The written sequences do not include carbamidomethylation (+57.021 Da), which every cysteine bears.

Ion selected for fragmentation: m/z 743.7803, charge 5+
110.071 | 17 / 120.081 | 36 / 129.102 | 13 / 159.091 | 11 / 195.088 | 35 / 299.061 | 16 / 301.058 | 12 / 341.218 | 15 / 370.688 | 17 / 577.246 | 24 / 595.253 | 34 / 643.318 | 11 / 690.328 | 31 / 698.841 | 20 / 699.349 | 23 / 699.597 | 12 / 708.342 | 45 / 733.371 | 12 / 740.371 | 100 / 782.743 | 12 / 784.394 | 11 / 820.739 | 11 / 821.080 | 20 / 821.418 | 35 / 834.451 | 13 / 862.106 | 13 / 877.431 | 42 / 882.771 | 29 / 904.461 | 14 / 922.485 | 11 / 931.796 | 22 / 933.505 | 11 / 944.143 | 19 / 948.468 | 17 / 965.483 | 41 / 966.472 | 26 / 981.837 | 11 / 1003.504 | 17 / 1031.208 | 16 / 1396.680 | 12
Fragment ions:
643.318  y5
740.371  y6 +P
370.688  y6(2+)
877.431  y7 +H
948.468  y8 +A
1396.680  y12
698.841  y12(2+)
820.739  y21(3+)
882.771  y22(3+) +W
931.796  y23(3+) +F
965.483  y24(3+) +T
195.088  b2 +GH
595.253  b8
708.342  b9 +I
821.418  b10 +L
922.485  b11 +T
577.246  b8-H2O
690.328  b9-H2O
904.461  b11-H2O
110.071  immonium H
120.081  immonium F
159.091  immonium W
821.080  y21(3+) 13C
Candidate peptides:
#1 GHGAGGASILTFWDARLYKM[+15.9949]AVGFMLAHPYGFTR: 90%
Modified residues: oxidation on M20
Formula: C172H252N46O43S2
Precursor error: +7.1 ppm
Observed mass: 3713.865 Da
Order taken from the database: G1-H2, G3-S8, D14-V22, G23-L26, Y30-R34

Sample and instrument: The sample material stems from Homo sapiens. The peptides result from digestion with trypsin. Dissociation method: HCD.